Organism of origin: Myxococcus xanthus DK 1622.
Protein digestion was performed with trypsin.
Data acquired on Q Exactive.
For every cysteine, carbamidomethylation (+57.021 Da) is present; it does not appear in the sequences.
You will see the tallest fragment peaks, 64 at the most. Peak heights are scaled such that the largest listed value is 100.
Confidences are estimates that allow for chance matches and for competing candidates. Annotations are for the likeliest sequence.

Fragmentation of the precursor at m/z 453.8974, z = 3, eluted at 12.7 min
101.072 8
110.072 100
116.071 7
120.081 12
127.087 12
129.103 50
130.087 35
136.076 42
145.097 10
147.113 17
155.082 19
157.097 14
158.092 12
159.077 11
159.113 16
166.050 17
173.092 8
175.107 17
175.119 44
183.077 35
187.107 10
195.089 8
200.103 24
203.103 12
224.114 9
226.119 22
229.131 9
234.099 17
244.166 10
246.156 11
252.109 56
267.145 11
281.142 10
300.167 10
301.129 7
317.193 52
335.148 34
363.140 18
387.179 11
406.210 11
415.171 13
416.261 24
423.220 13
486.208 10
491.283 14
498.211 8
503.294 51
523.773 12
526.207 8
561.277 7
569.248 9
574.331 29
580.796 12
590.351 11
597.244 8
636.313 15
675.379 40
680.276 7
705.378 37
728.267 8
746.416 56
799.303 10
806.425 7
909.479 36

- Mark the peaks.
  immonium H 110.072
internal GGH 252.109
y(8) 746.416
y(3) 317.193
y(5) 503.294
y(1) 175.119
immonium Y 136.076
y(7) 675.379
y(9) 909.479
b(2)-NH3 183.077
y(6) 574.331
b(2) 200.103
y(4) 416.261
internal AT-H2O 155.082
internal SV-CO 159.113
y(13)-NH3^2+ 636.313
internal GGHY 415.171
y(10)^2+ 523.773
y(1)-NH3 158.092
y(12)^2+ 580.796
internal AS 159.077
y(2) 246.156
internal AT-CO 145.097
y(3)-NH3 300.167
internal SV 187.107
a(3) 229.131
internal AT 173.092
immonium Q 101.072
internal GH 195.089
b(6)-NH3 597.244
internal HY 301.129

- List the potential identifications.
  AQGGHYATASVAAR 99%

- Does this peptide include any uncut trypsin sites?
  It has none.